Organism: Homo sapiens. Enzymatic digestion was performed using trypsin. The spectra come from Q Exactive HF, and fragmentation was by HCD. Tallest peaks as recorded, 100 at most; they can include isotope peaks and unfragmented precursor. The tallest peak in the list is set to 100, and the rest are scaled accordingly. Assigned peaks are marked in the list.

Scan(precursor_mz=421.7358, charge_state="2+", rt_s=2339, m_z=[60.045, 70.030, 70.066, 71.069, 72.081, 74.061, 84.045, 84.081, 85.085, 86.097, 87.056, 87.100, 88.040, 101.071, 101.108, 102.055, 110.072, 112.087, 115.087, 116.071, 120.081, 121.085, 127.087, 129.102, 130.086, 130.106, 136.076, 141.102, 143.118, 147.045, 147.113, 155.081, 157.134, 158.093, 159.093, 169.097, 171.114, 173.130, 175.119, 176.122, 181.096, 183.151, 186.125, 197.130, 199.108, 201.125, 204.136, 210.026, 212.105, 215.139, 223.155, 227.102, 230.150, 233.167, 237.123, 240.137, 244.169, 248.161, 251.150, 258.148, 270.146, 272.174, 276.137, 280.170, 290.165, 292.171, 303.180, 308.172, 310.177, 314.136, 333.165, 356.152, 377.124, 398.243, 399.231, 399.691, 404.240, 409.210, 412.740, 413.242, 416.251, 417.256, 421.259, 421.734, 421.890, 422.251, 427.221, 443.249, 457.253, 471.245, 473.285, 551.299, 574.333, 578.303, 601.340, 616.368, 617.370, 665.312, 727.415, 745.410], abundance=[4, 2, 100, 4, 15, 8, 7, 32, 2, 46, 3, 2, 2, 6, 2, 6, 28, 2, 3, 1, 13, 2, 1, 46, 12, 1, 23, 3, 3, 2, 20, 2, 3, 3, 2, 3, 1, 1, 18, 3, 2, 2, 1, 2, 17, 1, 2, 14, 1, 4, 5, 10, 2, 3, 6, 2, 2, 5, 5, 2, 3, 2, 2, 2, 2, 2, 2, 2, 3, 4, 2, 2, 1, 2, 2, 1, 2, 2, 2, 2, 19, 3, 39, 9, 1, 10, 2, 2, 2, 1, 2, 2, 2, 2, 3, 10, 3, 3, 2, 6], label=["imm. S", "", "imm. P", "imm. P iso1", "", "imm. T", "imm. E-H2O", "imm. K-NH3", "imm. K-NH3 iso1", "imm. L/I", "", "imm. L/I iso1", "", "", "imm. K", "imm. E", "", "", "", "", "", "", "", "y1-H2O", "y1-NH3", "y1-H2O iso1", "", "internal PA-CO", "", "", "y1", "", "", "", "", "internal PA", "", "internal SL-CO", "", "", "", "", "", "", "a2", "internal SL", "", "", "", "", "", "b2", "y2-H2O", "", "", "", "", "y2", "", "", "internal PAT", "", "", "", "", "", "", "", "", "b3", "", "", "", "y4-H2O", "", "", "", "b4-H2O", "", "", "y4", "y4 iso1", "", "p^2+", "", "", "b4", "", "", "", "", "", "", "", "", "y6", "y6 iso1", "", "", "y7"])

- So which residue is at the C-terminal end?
  Residue: lysine (K).

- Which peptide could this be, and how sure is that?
  PESLPATK [almost certain, 98%]

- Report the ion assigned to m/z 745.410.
  The peak at m/z 745.410 is y7: the last 7 residues (ESLPATK), charge 1+.